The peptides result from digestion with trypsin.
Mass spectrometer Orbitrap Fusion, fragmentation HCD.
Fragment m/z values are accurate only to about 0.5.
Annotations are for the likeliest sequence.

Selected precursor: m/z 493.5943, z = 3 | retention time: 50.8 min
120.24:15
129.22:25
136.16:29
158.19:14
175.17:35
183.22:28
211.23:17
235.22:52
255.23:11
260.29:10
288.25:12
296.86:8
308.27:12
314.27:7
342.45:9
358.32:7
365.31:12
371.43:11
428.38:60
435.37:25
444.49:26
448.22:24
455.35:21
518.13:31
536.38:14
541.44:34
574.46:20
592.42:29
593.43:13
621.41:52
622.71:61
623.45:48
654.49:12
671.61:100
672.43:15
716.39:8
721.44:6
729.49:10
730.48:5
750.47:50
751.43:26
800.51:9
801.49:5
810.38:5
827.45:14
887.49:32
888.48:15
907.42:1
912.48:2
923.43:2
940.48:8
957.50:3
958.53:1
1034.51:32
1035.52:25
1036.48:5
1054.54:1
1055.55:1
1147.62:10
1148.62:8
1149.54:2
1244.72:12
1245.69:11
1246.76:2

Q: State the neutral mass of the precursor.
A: By the relation M = (m/z − 1.00728) × 3, M is 1477.761 Da.

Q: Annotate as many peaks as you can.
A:
- 120.24: imm(F)
- 158.19: y1-NH3
- 175.17: y1
- 235.22: b2
- 288.25: y2
- 296.86: b5(2+) or y6(3+)
- 314.27: b3-H2O
- 365.31: b6(2+)
- 435.37: y3
- 444.49: y6(2+)
- 448.22: y10(3+)
- 518.13: y7(2+)
- 574.46: y8(2+)
- 592.42: b5
- 593.43: b5+i
- 621.41: y4
- 622.71: y9(2+)
- 671.61: y10(2+)
- 729.49: b6
- 730.48: b6+i
- 750.47: y5
- 751.43: y5+i
- 887.49: y6
- 888.48: y6+i
- 1034.51: y7
- 1035.52: y7+i
- 1147.62: y8
- 1148.62: y8+i
- 1244.72: y9
- 1245.69: y9+i

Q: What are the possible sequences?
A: {"HPPIFHEWFLR": "99%"}

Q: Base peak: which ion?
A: m/z: 671.61 | Ion: y10(2+) | Description: the last 10 residues (PPIFHEWFLR), charge 2+

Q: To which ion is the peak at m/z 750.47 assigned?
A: m/z 750.47 represents y5, namely the last 5 residues (EWFLR), charge 1+.